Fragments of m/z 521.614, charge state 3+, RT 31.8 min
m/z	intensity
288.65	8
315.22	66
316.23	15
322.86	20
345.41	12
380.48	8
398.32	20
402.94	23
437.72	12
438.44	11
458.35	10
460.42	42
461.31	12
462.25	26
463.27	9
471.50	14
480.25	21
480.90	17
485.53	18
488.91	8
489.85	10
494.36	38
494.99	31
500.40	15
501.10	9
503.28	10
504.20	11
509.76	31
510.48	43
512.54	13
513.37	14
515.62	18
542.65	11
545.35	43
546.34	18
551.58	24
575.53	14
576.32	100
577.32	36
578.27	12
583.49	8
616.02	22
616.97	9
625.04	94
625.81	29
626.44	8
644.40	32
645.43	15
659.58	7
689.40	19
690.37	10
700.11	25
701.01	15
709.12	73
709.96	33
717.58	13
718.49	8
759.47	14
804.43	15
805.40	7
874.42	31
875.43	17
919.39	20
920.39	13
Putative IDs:
- KAVVFVDDLNM(+15.99)PAK (0.99)
PTMs: oxidation on M11 | Chemical formula: C70H115N17O21S | Calculated mass: 1561.8174 Da | Intensity explained: 63% | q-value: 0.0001
Ion assignments:
576.32	y5
625.04	b11++
709.12	b13++
315.22	y3
545.35	b5
460.42	y8++
494.36	b9++
577.32	y5 isotope
644.40	b6
874.42	b8
509.76	y9++
462.25	y4
551.58	b10++
402.94	y7++
919.39	y8
398.32	b4
322.86	b6++
689.40	y6
546.34	b5 isotope
875.43	b8 isotope
645.43	b6 isotope
804.43	y7
759.47	b7
920.39	y8 isotope
437.72	b8++
690.37	y6 isotope
463.27	y4 isotope
380.48	b7++
583.49	y10++
626.44	b6-H2O
805.40	y7 isotope

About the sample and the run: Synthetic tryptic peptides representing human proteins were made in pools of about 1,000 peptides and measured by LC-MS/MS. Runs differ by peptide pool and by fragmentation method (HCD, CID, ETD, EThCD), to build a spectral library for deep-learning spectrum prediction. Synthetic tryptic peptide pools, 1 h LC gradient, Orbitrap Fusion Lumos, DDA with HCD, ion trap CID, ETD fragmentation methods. Experimental condition: run type: standard; material: synthetic tryptic peptide pool. The peptide ions were fragmented by CID. Low-resolution MS/MS; allow 0.5 m/z on fragment masses. No biological sample was used; the peptides were synthesised.